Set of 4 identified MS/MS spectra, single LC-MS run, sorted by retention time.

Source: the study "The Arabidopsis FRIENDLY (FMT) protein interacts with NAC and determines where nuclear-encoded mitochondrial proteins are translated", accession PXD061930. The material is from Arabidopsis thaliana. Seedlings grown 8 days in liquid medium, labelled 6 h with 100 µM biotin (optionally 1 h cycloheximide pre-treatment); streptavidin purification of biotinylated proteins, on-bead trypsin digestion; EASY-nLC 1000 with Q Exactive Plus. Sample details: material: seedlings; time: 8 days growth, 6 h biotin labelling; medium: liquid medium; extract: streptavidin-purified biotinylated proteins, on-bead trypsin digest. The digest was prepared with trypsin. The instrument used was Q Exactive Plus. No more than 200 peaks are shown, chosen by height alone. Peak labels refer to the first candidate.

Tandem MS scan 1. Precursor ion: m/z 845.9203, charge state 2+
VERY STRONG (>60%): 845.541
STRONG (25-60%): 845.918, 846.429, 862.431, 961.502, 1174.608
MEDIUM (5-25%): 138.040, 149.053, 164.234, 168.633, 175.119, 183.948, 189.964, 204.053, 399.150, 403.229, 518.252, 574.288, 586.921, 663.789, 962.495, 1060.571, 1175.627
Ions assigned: 175.12: y1+ | 399.15: b4-H2O+ | 403.23: y3+ | 518.25: y4+ | 862.43: y7+ | 961.50: y8+ | 1060.57: y9+ | 1174.61: y10+
Possible sequences: {"EGETVNVVTKDDVER picked at isotope +1": 0.99}
Cleavages seen: 7 of 14

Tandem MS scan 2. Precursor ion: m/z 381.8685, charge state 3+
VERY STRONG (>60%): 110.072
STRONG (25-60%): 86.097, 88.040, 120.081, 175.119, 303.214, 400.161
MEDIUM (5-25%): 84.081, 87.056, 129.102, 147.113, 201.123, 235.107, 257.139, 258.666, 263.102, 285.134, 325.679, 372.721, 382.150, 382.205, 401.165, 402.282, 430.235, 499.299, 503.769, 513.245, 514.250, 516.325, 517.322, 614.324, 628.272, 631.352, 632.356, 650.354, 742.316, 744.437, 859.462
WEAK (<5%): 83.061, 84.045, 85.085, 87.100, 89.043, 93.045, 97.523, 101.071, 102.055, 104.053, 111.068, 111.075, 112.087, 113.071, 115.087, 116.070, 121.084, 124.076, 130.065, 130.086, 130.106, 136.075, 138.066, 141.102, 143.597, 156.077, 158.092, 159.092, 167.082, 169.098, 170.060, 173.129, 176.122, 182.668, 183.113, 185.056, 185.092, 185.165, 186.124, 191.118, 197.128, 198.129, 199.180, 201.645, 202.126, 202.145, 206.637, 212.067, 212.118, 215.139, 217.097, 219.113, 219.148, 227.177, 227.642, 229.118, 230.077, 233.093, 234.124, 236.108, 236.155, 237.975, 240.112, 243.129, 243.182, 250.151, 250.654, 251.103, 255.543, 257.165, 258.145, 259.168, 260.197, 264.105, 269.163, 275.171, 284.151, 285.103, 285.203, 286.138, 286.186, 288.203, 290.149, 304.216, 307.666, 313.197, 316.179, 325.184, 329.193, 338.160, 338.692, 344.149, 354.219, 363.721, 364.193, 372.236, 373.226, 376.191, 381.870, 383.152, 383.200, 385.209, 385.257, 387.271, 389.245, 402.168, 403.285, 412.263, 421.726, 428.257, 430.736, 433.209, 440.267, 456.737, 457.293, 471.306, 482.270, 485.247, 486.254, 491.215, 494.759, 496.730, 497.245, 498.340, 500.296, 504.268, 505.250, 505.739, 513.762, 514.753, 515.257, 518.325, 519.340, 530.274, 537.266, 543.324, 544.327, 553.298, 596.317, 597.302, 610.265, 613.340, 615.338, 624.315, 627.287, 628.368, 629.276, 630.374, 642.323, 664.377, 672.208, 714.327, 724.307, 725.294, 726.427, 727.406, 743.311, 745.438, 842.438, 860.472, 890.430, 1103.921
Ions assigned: 84.08: imm K-NH3 | 85.09: imm K-NH3 isotope | 86.10: imm L/I | 87.06: imm N | 87.10: imm L/I isotope | 88.04: imm D | 89.04: imm D isotope | 110.07: imm H | 111.08: imm H isotope | 112.09: imm R-NH3 | 120.08: imm F | 121.08: imm F isotope | 143.60: y2-NH3++ | 158.09: y1-NH3+ | 175.12: y1+ | 176.12: y1+ isotope | 201.12: DL-CO internal | 201.65: y3++ | 202.13: DL-CO internal isotope | 202.15: y3++ isotope | 229.12: DL internal | 230.08: N(deam)N internal | 235.11: FD-CO internal | 250.15: y4-NH3++ | 250.65: y4-NH3++ isotope | 257.14: a2+ | 258.15: a2+ isotope | 258.67: y4++ | 259.17: y4++ isotope | 263.10: FD internal | 264.11: FD internal isotope | 285.13: b2+ | 285.20: y2-H2O+ | 286.14: b2+ isotope | 286.19: y2-NH3+ | 303.21: y2+ | 304.22: y2+ isotope | 307.67: y5-NH3++ | 316.18: y5++ | 372.72: y6++ | 373.23: y6++ isotope | 376.19: prec-NH3+++ | 381.87: prec+++ | 385.26: y3-NH3+ | 400.16: b3+ | 401.17: b3+ isotope | 402.17: b3+ 2nd isotope | 402.28: y3+ | 403.29: y3+ isotope | 421.73: y7-NH3++ | 430.24: y7++ | 430.74: y7++ isotope | 485.25: b8++ | 491.22: FDLN(deam) internal | 494.76: y8-H2O++ | 499.30: y4-NH3+ | 503.77: y8++ | 504.27: y8++ isotope | 513.25: b4+ | 514.25: b4+ isotope | 515.26: b4+ 2nd isotope | 516.33: y4+ | 610.27: b5-H2O+ | 614.32: y5-NH3+ | 628.27: b5+ | 629.28: b5+ isotope | 631.35: y5+ | 632.36: y5+ isotope | 724.31: b6-H2O+ | 725.29: b6-NH3+ | 727.41: y6-NH3+ | 742.32: b6+ | 744.44: y6+ | 745.44: y6+ isotope | 842.44: y7-NH3+ | 859.46: y7+ | 860.47: y7+ isotope
Possible sequences: {"HFDLN(deam)NVKR": 0.99}
Mass error: +0.4 ppm
Cleavages seen: 8 of 8

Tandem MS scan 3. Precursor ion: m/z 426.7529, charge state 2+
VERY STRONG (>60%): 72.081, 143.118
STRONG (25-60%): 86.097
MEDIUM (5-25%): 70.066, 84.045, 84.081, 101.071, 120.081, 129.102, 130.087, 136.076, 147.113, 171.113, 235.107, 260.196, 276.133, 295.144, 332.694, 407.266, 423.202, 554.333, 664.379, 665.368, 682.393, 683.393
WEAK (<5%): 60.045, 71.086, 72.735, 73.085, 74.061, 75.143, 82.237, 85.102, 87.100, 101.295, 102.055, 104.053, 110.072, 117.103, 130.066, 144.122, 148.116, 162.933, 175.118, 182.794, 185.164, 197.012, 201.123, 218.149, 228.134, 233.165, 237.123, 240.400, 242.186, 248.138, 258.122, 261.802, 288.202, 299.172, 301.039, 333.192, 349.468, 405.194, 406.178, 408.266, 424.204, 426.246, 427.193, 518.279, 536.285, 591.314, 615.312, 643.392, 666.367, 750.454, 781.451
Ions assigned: 72.08: imm V | 73.09: imm V isotope | 84.05: imm Q-NH3 | 84.08: imm K-NH3 | 86.10: imm L/I | 87.10: imm L/I isotope | 101.07: imm Q | 120.08: imm F | 129.10: y1-H2O+ | 130.09: y1-NH3+ | 143.12: a2+ | 144.12: a2+ isotope | 147.11: y1+ | 148.12: y1+ isotope | 171.11: b2+ | 228.13: VQ internal | 242.19: y2-H2O+ | 248.14: QF-CO internal | 260.20: y2+ | 276.13: QF internal | 295.14: FF internal | 299.17: b3+ | 407.27: y3+ | 408.27: y3+ isotope | 423.20: QFF internal | 424.20: QFF internal isotope | 536.29: QFFL internal | 554.33: y4+ | 665.37: y5-NH3+ | 666.37: y5-NH3+ isotope | 682.39: y5+ | 683.39: y5+ isotope
Possible sequences: {"AVQFFLK": 0.99}
Mass error: +0.8 ppm
Cleavages seen: 5 of 6

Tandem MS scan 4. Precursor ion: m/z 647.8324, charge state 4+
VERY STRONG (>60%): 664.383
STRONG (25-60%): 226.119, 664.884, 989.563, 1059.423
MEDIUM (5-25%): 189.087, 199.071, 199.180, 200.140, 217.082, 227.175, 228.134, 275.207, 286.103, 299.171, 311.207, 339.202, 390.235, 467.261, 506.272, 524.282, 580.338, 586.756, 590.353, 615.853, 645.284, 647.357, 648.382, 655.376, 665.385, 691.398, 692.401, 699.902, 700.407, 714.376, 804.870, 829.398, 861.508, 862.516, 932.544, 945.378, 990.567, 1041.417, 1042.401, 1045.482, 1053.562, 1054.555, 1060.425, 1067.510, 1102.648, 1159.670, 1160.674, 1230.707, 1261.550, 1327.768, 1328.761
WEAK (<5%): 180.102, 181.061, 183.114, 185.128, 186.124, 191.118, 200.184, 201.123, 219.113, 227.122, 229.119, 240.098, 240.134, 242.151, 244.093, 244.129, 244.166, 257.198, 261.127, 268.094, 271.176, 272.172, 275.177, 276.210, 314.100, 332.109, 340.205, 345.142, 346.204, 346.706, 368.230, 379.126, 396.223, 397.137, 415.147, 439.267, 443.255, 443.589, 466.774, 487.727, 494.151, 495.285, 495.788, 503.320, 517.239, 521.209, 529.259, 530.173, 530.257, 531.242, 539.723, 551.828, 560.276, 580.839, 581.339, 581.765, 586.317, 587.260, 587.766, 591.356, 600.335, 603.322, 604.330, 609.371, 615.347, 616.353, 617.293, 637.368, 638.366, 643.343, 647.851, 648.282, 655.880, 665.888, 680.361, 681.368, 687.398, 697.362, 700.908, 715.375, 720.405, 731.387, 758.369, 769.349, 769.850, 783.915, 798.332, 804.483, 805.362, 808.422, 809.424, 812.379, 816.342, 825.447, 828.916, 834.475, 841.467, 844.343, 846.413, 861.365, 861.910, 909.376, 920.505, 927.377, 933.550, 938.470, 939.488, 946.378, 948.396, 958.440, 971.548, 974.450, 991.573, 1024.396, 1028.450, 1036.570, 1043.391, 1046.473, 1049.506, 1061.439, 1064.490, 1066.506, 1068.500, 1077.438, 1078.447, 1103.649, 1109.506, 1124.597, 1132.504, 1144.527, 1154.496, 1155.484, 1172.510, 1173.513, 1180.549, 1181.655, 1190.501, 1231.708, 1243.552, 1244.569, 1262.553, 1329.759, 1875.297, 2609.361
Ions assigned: 183.11: SL-H2O internal | 185.13: LA internal | 186.12: GK internal | 189.09: a2+ | 199.07: b2-H2O+ | 200.14: NL-CO internal | 201.12: SL internal | 217.08: b2+ | 226.12: PAG internal | 227.12: PAG internal isotope | 228.13: NL internal | 229.12: LD internal | 240.13: APA internal | 242.15: AGL internal | 244.09: EN internal | 244.13: DK internal | 257.20: y2-H2O+ | 275.21: y2+ | 276.21: y2+ isotope | 286.10: b3-H2O+ | 299.17: NLA internal | 314.10: SEN(deam)-H2O internal | 332.11: SEN(deam) internal | 339.20: PAGL internal | 340.21: PAGL internal isotope | 345.14: TEN internal | 346.20: y6++ | 390.24: y3+ | 396.22: NLAP internal | 415.15: b4-H2O+ | 443.26: y14+++ | 443.59: y14+++ isotope | 466.77: y9++ | 467.26: PAGLGA internal | 495.29: y10++ | 495.79: y10++ isotope | 503.32: y4+ | 530.17: b5-H2O+ | 551.83: y11++ | 580.34: y12++ | 580.84: y12++ isotope | 581.34: y12++ 2nd isotope | 586.76: b11-H2O++ | 587.26: b11-H2O++ isotope | 587.77: b11-H2O++ 2nd isotope | 590.35: y5+ | 591.36: y5+ isotope | 615.85: y13++ | 616.35: y13++ isotope | 655.38: y14-H2O++ | 655.88: y14-H2O++ isotope | 664.38: y14++ | 664.88: y14++ isotope | 665.39: y14++ 2nd isotope | 665.89: y14++ 3rd isotope | 691.40: y6+ | 692.40: y6+ isotope | 699.90: y15++ | 700.41: y15++ isotope | 700.91: y15++ 2nd isotope | 804.48: y7+ | 816.34: b8-H2O+ | 861.51: y8+ | 862.52: y8+ isotope | 932.54: y9+ | 933.55: y9+ isotope | 945.38: b9-H2O+ | 946.38: b9-H2O+ isotope | 971.55: y10-H2O+ | 989.56: y10+ | 990.57: y10+ isotope | 991.57: y10+ 2nd isotope | 1059.42: b10-H2O+ | 1060.43: b10-H2O+ isotope | 1077.44: b10+ | 1078.45: b10+ isotope | 1102.65: y11+ | 1103.65: y11+ isotope | 1159.67: y12+ | 1160.67: y12+ isotope | 1172.51: b11-H2O+ | 1173.51: b11-H2O+ isotope | 1230.71: y13+ | 1231.71: y13+ isotope | 1243.55: b12-H2O+ | 1261.55: b12+ | 1262.55: b12+ isotope | 1327.77: y14+ | 1328.76: y14+ isotope | 1329.76: y14+ 2nd isotope
Possible sequences: {"ESSEN(deam)GKTENLAPAGLGAGLTSLDKK": 0.90}
Mass error: +1.1 ppm
Cleavages seen: 16 of 25